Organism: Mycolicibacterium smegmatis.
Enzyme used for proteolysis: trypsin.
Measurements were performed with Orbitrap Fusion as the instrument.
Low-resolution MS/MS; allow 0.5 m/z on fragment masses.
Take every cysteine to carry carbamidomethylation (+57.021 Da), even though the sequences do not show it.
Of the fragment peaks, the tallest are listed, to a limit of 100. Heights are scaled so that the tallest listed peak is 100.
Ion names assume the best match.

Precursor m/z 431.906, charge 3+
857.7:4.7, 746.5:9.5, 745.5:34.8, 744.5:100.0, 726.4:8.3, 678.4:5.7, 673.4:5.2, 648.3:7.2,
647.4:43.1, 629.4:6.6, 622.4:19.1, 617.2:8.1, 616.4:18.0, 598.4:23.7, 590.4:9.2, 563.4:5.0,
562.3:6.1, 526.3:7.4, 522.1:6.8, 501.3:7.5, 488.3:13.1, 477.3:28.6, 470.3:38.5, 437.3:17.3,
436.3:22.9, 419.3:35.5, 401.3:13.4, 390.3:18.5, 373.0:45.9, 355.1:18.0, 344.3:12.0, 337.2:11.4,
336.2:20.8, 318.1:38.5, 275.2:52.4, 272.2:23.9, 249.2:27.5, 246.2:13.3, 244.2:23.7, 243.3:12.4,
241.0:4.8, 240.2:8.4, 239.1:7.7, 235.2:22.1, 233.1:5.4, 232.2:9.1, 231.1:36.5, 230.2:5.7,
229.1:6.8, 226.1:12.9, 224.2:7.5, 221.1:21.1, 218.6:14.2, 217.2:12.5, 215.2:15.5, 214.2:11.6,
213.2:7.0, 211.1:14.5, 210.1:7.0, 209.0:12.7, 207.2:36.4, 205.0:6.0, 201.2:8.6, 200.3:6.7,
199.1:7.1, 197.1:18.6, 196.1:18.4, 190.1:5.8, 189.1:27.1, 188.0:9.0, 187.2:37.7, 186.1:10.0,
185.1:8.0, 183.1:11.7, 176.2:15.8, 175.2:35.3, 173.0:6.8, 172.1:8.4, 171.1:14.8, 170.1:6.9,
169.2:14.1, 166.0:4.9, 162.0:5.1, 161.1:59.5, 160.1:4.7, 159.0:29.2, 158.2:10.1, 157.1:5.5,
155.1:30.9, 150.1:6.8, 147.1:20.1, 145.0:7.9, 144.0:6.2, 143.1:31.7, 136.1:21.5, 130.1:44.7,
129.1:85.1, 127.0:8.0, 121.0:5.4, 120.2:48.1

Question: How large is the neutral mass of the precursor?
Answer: Neutral mass = 3 × (m/z − 1.00728) = 1292.696 Da.

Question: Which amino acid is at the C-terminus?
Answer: Lysine, symbol K.

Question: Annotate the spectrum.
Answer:
147.1,y1
275.2,y2
390.3,y3
477.3,y4
590.4,y5
744.5,y7
373.0,y7^2
857.7,y8
189.1,b2
336.2,b3
129.1,y1-H2O
171.1,b2-H2O
501.3,b10-H2O^2
161.1,a2
647.4,y6 or b6
120.2,imm(F)
745.5,y7 13C

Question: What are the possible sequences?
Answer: TSFTIPGLSDKK
P(correct): 99%
Runners-up: none

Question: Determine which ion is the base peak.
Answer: The ion y7 gives the peak at m/z 744.5; it corresponds to the last 7 residues (PGLSDKK), charge 1+.